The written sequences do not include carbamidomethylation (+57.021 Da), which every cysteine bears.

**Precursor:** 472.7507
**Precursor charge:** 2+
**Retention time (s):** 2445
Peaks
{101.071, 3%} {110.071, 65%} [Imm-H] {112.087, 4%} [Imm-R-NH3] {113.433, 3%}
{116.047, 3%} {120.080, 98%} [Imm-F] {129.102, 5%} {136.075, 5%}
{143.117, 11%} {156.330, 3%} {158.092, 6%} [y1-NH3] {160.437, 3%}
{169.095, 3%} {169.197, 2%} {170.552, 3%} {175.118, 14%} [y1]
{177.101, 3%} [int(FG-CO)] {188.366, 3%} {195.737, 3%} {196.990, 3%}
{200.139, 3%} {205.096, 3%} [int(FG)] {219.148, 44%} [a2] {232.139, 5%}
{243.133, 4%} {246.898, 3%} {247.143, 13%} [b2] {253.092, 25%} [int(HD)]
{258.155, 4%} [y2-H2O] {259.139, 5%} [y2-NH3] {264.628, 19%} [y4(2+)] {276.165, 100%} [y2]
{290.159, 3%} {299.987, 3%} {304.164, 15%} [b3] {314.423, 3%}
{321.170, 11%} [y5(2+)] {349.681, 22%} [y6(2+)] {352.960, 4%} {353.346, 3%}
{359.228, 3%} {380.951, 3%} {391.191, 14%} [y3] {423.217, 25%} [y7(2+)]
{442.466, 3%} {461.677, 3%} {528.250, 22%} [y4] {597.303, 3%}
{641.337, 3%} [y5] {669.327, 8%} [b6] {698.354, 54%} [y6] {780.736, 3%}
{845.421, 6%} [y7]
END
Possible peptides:
1. VFGLHDTR, 99%
Mods: none
Chemical formula: C42H65N13O12
Mass error: -0.8 ppm
Cleavages seen: 7 of 7
Measured neutral mass: 943.487 Da

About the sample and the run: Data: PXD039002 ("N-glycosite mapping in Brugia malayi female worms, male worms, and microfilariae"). The sample derives from Brugia malayi. The study maps N-linked glycosylation sites across the proteome of the filarial parasite Brugia malayi at three host stages: adult female worms, adult male worms and microfilariae. Tryptic peptides were deglycosylated with PNGase F in 18O water, either without enrichment (total) or after Fbs1-GYR enrichment of N-glycopeptides. Each stage sample was a pooled lysate analysed in technical triplicate. Sample conditions: material: whole worms; time: adult female; treatment: PNGase F deglycosylation in 18O water; extract: total tryptic peptides (no enrichment). Digested with trypsin. Instrument: Q Exactive, HCD.